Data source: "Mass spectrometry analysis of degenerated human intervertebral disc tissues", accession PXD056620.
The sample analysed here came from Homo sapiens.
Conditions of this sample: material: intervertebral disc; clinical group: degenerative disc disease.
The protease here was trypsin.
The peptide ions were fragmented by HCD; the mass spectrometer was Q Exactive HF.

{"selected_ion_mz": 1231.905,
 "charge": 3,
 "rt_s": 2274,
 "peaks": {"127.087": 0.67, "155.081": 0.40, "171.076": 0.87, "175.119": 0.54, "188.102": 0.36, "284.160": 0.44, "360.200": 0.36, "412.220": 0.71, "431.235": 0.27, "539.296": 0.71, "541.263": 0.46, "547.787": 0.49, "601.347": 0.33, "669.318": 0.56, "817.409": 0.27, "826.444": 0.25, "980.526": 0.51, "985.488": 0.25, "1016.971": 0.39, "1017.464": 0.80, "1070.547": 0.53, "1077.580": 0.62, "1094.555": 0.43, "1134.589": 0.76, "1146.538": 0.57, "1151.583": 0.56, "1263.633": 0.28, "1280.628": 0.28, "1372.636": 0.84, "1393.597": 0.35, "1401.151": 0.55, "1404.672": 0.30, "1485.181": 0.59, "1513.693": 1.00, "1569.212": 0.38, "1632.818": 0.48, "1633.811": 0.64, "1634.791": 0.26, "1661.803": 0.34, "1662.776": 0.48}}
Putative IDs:
- AGEP(+15.99)GLQGPAGPP(+15.99)GEKGEP(+15.99)GDDGPSGAEGPPGPQGLAGQR (prob. 35%)
Identified fragments:
- 1017.46: y22(2+) M+1
- 1134.59: y12
- 412.22: internal-P(+15.99)GLQ
- 539.30: y11(2+)
- 1633.81: y18 M+1
- 1077.58: y11
- 669.32: b7
- 175.12: y1
- 980.53: y10
- 1632.82: y18
- 541.26: b6
- 284.16: internal-P(+15.99)GL
- 1016.97: y22(2+)
- 360.20: y3
- 1661.80: b18
- 601.35: y6
- 1263.63: y13
- 431.24: y4
- 826.44: y8